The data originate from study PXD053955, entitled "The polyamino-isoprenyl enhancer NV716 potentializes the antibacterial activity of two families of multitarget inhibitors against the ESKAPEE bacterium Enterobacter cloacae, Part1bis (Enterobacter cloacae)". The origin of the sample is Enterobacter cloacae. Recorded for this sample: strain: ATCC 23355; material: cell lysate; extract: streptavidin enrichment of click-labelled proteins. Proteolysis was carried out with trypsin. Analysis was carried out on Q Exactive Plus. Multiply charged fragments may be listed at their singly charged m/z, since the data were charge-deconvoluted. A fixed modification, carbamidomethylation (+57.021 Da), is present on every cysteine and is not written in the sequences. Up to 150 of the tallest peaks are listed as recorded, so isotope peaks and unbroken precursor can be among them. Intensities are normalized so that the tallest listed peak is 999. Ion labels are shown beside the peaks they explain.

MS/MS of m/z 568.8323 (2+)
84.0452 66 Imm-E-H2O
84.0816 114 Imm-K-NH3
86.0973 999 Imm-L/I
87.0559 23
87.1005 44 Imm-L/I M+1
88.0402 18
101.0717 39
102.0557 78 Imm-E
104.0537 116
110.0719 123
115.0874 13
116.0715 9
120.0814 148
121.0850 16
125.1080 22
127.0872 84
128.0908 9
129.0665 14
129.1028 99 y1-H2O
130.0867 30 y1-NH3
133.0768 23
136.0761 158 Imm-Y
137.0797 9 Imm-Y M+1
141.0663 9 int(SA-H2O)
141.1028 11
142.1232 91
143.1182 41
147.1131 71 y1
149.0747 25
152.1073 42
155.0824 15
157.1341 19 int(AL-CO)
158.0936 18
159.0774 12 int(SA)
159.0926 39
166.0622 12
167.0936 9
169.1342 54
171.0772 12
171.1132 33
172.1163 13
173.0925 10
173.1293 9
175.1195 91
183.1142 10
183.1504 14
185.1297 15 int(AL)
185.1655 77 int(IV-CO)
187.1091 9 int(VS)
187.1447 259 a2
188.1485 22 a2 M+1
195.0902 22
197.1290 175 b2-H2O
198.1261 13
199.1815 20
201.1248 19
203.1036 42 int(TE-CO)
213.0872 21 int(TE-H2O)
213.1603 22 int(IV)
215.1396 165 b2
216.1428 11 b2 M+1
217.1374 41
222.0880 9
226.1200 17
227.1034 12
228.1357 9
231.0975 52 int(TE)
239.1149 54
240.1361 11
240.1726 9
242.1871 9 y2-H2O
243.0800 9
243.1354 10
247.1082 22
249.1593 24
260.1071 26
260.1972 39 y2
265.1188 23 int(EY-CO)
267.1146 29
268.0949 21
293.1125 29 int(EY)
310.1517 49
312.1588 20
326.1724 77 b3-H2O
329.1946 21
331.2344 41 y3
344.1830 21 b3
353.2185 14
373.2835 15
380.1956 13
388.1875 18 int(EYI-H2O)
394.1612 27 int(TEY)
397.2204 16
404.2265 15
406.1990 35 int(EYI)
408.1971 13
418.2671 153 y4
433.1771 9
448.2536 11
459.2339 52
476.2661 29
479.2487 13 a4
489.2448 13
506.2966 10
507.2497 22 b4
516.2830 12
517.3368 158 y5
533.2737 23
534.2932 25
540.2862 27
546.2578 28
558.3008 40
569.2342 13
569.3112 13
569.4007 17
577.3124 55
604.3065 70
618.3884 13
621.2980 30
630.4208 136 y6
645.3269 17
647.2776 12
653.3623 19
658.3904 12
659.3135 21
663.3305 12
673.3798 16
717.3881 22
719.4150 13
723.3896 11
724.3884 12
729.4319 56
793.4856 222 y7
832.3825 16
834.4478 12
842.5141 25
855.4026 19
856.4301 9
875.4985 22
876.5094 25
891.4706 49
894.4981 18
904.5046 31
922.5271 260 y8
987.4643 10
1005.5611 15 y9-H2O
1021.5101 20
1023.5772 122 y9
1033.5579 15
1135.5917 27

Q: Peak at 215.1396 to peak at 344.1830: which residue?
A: Delta = 129.0434; match: glutamate (E) (residue mass 129.0426).

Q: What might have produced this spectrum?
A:
1. LTEYIVSALK	99%

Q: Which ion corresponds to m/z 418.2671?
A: m/z: 418.2671 | Ion: y4 | Description: the last 4 residues (SALK), charge 1+

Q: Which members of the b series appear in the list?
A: b2, b3 and b4.